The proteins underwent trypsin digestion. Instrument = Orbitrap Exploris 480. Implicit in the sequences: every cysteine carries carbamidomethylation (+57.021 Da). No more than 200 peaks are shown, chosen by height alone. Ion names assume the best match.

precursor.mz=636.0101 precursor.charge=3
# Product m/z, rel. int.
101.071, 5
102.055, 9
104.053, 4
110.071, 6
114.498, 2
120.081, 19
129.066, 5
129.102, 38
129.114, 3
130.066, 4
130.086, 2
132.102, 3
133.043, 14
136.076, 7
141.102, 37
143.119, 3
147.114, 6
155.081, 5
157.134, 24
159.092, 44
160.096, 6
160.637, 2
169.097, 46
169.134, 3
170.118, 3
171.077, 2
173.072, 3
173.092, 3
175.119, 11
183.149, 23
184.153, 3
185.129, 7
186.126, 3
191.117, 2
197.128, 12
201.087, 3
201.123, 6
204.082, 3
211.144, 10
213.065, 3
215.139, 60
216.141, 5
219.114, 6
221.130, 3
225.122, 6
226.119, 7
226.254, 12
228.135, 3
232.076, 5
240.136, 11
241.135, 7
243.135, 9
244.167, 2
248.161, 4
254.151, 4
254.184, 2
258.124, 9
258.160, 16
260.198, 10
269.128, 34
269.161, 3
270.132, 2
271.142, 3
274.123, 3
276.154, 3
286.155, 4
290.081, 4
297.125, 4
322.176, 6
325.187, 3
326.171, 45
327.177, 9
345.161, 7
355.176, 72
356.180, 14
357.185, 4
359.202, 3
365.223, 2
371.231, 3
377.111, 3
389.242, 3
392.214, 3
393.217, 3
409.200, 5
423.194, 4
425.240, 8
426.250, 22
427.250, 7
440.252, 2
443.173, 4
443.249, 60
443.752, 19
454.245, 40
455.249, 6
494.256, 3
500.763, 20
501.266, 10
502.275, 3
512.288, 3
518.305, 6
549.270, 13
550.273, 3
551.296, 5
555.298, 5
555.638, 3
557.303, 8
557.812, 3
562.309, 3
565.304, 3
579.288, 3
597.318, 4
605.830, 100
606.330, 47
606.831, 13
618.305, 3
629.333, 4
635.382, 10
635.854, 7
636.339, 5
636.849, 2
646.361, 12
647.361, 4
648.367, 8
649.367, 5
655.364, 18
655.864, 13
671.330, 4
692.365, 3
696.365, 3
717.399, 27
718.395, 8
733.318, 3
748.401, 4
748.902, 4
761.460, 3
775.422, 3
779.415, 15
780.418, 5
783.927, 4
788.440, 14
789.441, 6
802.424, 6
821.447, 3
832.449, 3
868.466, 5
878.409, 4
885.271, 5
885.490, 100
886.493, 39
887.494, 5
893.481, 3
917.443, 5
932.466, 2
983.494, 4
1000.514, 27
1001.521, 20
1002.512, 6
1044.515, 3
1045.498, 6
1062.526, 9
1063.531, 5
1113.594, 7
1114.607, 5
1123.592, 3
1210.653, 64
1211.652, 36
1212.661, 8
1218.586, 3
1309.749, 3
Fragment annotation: 175.119 -> y1 +R, 518.305 -> y4 +NTK, 646.361 -> y5 +Q, 717.399 -> y6 +A, 359.202 -> y6^2+, 788.440 -> y7 +A, 885.490 -> y8 +P, 443.249 -> y8^2+, 1000.514 -> y9 +D, 500.763 -> y9^2+, 1113.594 -> y10 +L, 557.303 -> y10^2+, 1210.653 -> y11 +P, 605.830 -> y11^2+, 655.364 -> y12^2+ +V, 748.401 -> y13^2+ +W, 783.927 -> y14^2+ +A, 832.449 -> y15^2+ +P, 555.298 -> y15^3+, 243.135 -> b2 +EI, 696.365 -> b6, 629.333 -> y5-NH3, 868.466 -> y8-NH3, 983.494 -> y9-NH3, 597.318 -> y11-NH3^2+, 225.122 -> b2-H2O, 322.176 -> b3-H2O, 393.217 -> b4-H2O, 579.288 -> b5-H2O, 102.055 -> a1, 215.139 -> a2, 141.102 -> int(PA-CO), 169.097 -> int(PA), 169.134 -> int(VP-CO), 183.149 -> int(IP-CO), 197.128 -> int(VP), 211.144 -> int(IP), 240.136 -> int(PAA), 258.124 -> int(AW), 258.160 -> int(WV-CO), 271.142 -> int(AAQ), 286.155 -> int(WV), 326.171 -> int(PLD), 355.176 -> int(PAW), 425.240 -> int(VPLD), 454.245 -> int(PAWV), 551.296 -> int(PAWVP), 101.071 -> imm Q, 129.114 -> imm R, 159.092 -> imm W, 160.096 -> imm W isotope, 184.153 -> int(IP-CO) isotope, 216.141 -> a2 isotope, 327.177 -> int(PLD) isotope, 356.180 -> int(PAW) isotope, 357.185 -> int(PAW) 2nd isotope, 443.752 -> y8^2+ isotope, 455.249 -> int(PAWV) isotope, 501.266 -> y9^2+ isotope, 555.638 -> y15^3+ isotope, 606.330 -> y11^2+ isotope, 606.831 -> y11^2+ 2nd isotope, 647.361 -> y5 isotope, 655.864 -> y12^2+ isotope, 748.902 -> y13^2+ isotope, 789.441 -> y7 isotope, 886.493 -> y8 isotope, 887.494 -> y8 2nd isotope, 1001.521 -> y9 isotope, 1114.607 -> y10 isotope, 1211.652 -> y11 isotope, 1212.661 -> y11 2nd isotope
Best candidate: EIPAWVPLDPAAQNTKR (confidence 0.99)
Precursor error: -1.2 ppm | Cleavages seen: 13 of 16 | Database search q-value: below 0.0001 | Order taken from the database: E1-I2, N14-K16